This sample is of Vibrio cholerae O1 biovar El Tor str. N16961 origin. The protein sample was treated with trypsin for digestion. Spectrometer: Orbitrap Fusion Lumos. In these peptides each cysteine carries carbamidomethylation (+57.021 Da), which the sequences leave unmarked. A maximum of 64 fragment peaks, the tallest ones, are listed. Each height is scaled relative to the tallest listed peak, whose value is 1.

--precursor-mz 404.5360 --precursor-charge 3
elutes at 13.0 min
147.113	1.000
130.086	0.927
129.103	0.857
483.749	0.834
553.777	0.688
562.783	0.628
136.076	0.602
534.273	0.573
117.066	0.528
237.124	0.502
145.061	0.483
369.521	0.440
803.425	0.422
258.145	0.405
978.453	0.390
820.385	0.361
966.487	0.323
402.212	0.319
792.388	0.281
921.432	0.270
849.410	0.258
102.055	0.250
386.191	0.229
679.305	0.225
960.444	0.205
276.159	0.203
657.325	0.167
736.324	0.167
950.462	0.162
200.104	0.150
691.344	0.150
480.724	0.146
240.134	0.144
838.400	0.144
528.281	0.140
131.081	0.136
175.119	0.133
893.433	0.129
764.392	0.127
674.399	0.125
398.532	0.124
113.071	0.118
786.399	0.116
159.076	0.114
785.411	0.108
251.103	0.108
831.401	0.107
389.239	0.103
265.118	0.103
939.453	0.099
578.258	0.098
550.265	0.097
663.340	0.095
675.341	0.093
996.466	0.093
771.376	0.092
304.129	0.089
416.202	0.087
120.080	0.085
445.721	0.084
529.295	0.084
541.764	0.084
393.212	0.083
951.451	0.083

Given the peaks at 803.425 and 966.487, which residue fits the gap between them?
Gap 163.062: tyrosine (Y), residue mass 163.063.

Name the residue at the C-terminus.
K, that is, lysine.

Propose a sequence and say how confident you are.
SGTYERELEK - 99%

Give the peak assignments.
147.113 y1 | 276.159 y2 | 389.239 y3 | 803.425 y6 | 966.487 y7 | 483.749 y7 2+ | 534.273 y8 2+ | 562.783 y9 2+ | 145.061 b2 | 129.103 y1-H2O | 130.086 y1-NH3 | 258.145 y2-H2O | 785.411 y6-H2O | 786.399 y6-NH3 | 393.212 y6-H2O 2+ | 553.777 y9-H2O 2+ | 117.066 a2 | 398.532 precursor-H2O 3+ | 131.081 internal GT-CO | 159.076 internal GT | 237.124 internal TY-CO | 265.118 internal TY | 528.281 internal EREL | 550.265 internal TYER | 578.258 internal YERE | 102.055 imm(E) | 136.076 imm(Y)

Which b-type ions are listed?
b2.